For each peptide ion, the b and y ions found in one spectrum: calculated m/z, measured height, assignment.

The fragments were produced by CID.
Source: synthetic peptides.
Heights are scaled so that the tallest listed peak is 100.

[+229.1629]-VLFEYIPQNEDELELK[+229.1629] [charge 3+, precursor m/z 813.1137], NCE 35
329.24 3 b1+
376.28 45 y1+
430.77 1 y5++
442.32 3 b2+
488.28 3 y6++
489.36 30 y2+
589.39 3 b3+
609.82 2 y8++
618.40 18 y3+
673.85 4 y9++
718.43 8 b4+
722.38 64 y10++
731.49 13 y4+
778.92 4 y11++
860.53 4 y5+
881.50 14 b5+
924.98 4 y13++
975.56 19 y6+
994.58 100 b6+
998.51 3 y14++
1055.05 2 y15++
1091.63 1 b7+
1104.60 3 y7+
1218.64 1 y8+
1219.69 3 b8+
1443.75 6 y10+

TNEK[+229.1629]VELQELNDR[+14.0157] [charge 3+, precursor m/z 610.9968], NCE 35
189.13 8 y1+
216.10 6 b2+
304.16 11 y2+
330.67 5 y5++
345.14 14 b3+
351.70 33 b4++
394.70 7 y6++
401.24 39 b5++
418.20 41 y3+
451.24 25 y7++
465.76 65 b6++
515.76 9 y8++
522.30 74 b7++
531.29 67 y4+
565.30 6 y9++
586.33 67 b8++
650.85 65 b9++
660.33 83 y5+
702.40 17 b4+
707.39 25 b10++
743.92 24 y10++
764.41 8 b11++
788.39 100 y6+
801.47 18 b5+
808.45 33 y11++
821.93 6 b12++
865.47 1 y12++
901.47 76 y7+
930.51 22 b6+
1030.52 35 y8+
1043.59 10 b7+
1129.58 4 y9+

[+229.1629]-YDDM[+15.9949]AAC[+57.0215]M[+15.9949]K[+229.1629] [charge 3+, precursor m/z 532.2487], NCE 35
262.16 3 y2++
342.17 68 y3++
376.28 47 y1+
377.69 56 y4++
413.21 25 y5++
486.73 11 y6++
508.26 9 b2+
544.24 4 y7++
601.76 11 y8++
623.29 9 b3+
683.34 100 y3+
754.38 20 y4+
770.32 11 b4+
825.42 5 y5+
841.36 18 b5+
912.40 19 b6+

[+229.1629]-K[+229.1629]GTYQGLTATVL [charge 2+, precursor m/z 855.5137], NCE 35
504.30 1 y5+
547.32 7 b6++
587.43 2 b1+
603.87 16 b7++
654.39 36 b8++
674.41 3 y7+
689.91 46 b9++
740.43 100 b10++
745.50 2 b3+
789.97 35 b11++
908.56 2 b4+
1036.62 5 b5+
1093.64 2 b6+
1206.72 8 b7+
1307.77 3 b8+
1378.81 2 b9+

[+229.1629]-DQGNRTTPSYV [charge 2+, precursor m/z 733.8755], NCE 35
281.15 11 y2+
345.20 57 b1+
400.71 9 b5++
451.24 6 b6++
465.23 23 y4+
473.26 9 b2+
501.76 20 b7++
530.28 6 b3+
550.29 6 b8++
566.28 6 y5+
593.80 49 b9++
644.32 11 b4+
667.33 11 y6+
675.34 100 b10++
800.42 9 b5+
823.43 6 y7+
901.47 6 b6+
937.47 3 y8+
994.50 11 y9+
1002.52 20 b7+
1122.55 60 y10+
1186.60 3 b9+

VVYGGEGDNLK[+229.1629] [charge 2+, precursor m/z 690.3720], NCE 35
362.21 2 b3+
376.28 23 y1+
419.23 1 b4+
476.25 1 b5+
481.26 2 y7++
489.36 9 y2+
509.77 4 y8++
591.30 100 y9++
603.40 8 y3+
605.29 8 b6+
640.84 3 y10++
662.31 3 b7+
718.43 4 y4+
775.45 20 y5+
777.34 4 b8+
891.38 3 b9+
904.49 4 y6+
961.52 7 y7+
1004.47 9 b10+
1018.54 13 y8+
1181.60 6 y9+

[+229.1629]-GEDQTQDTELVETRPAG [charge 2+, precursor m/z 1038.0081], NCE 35
400.23 4 y4+
501.28 65 y5+
531.26 35 b3+
630.32 31 y6+
659.32 4 b4+
729.39 23 y7+
842.47 58 y8+
894.92 8 y16++
916.45 100 b14++
964.97 8 b15++
971.52 23 y9+
1000.49 23 b16++
1003.45 35 b7+
1072.56 31 y10+
1104.50 15 b8+
1233.54 50 b9+
1346.63 38 b10+
1445.70 46 b11+
1544.76 23 y14+
1574.74 50 b12+
1675.79 8 b13+

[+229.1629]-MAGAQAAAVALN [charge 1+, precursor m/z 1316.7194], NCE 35
432.25 2 b2+
489.27 3 b3+
560.31 6 b4+
688.36 20 b5+
759.40 27 b6+
830.44 43 b7+
901.48 70 b8+
1000.54 100 b9+
1071.58 82 b10+
1184.67 67 b11+

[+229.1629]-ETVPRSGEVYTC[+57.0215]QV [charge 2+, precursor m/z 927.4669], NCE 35
359.21 12 b1+
406.18 4 y3+
460.26 16 b2+
478.77 1 b7++
507.22 2 y4+
543.29 15 b8++
559.33 23 b3+
592.83 6 b9++
670.29 3 y5+
674.36 12 b10++
724.88 9 b11++
769.35 5 y6+
804.90 31 b12++
812.48 5 b5+
868.93 100 b13++
899.51 3 b6+
956.54 2 b7+
1085.58 19 b8+
1184.65 14 b9+
1198.55 2 y10+
1295.60 44 y11+
1347.71 15 b10+
1394.67 7 y12+
1448.76 7 b11+
1495.72 15 y13+
1608.79 2 b12+

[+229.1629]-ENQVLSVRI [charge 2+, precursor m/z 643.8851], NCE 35
359.21 2 b1+
474.30 1 y4+
578.34 11 b8++
587.39 100 y5+
601.31 3 b3+
686.46 1 y6+
700.38 4 b4+
813.47 5 b5+
814.51 2 y7+
900.50 3 b6+
928.56 3 y8+
999.57 1 b7+

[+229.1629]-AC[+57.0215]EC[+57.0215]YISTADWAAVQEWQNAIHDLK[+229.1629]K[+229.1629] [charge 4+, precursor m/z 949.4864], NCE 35
376.28 11 y1+
423.81 13 y3++
428.28 3 y7+++
481.33 8 y4++
549.86 13 y5++
571.01 3 y10+++
590.28 5 b3+
606.40 13 y6++
614.02 8 y11+++
641.92 13 y7++
656.71 5 y12+++
689.73 13 y13+++
698.94 18 y8++
713.41 11 y14+++
733.53 5 y2+
737.09 13 y15+++
750.31 11 b4+
762.97 18 y9++
799.11 21 y16+++
837.46 11 y17+++
846.62 13 y3+
856.01 50 y10++
861.14 8 y18+++
894.82 8 y19+++
913.37 61 b5+
920.53 95 y11++
923.83 11 y20+++
961.64 5 y4+
984.56 79 y12++
1015.88 3 y22+++
1026.46 63 b6+
1034.09 66 y13++
1069.61 100 y14++
1098.70 8 y5+
1105.13 66 y15++
1112.24 5 y24+++
1113.49 13 b7+
1198.17 13 y16++
1211.79 3 y6+
1214.54 11 b8+
1255.68 37 y17++
1282.82 3 y7+
1285.58 13 b9+
1291.20 16 y18++
1341.72 8 y19++
1385.24 13 y20++
1400.60 39 b10+
1417.65 5 b22++
1475.16 8 b23++
1586.68 5 b11+
1657.72 8 b12+
1728.76 3 b13+
1827.82 8 b14+

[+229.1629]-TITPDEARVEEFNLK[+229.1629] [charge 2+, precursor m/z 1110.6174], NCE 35
331.22 10 b1+
376.28 28 y1+
444.30 25 b2+
489.36 20 y2+
545.35 42 b3+
557.31 2 b8++
603.40 14 y3+
606.84 1 b9++
632.37 1 y8++
667.89 30 y9++
671.36 3 b10++
732.41 100 y10++
735.89 2 b11++
750.47 51 y4+
757.43 93 b5+
789.92 2 y11++
809.42 3 b12++
838.45 27 y12++
866.44 32 b13++
879.51 43 y5+
886.47 35 b6+
888.97 9 y13++
922.98 7 b14++
945.51 14 y14++
957.51 7 b7+
1008.56 15 y6+
1113.61 3 b8+
1212.68 5 b9+
1263.73 6 y8+
1334.76 50 y9+
1341.72 29 b10+
1463.81 66 y10+
1470.76 30 b11+
1578.83 5 y11+
1617.83 7 b12+
1675.89 36 y12+
1731.88 9 b13+
1776.93 11 y13+
1844.96 13 b14+
1890.02 7 y14+

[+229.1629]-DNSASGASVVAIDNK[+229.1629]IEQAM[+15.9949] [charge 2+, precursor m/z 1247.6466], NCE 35
459.24 4 b2+
546.27 8 b3+
617.31 14 b4+
704.34 12 b5+
761.36 11 b6+
832.40 26 b7+
919.43 23 b8+
944.51 25 b15++
964.53 3 y6+
1001.05 58 b16++
1018.50 31 b9+
1065.58 73 b17++
1075.55 2 y19++
1078.58 45 y7+
1117.57 58 b10+
1129.61 100 b18++
1165.12 58 b19++
1188.61 35 b11+
1193.60 24 y8+
1301.69 29 b12+
1306.69 9 y9+
1377.72 23 y10+
1416.72 83 b13+
1476.79 14 y11+
1530.76 5 b14+
1575.86 4 y12+
1662.89 8 y13+
1733.93 2 y14+
1790.95 4 y15+
1877.98 4 y16+
1888.02 3 b15+
1949.02 2 y17+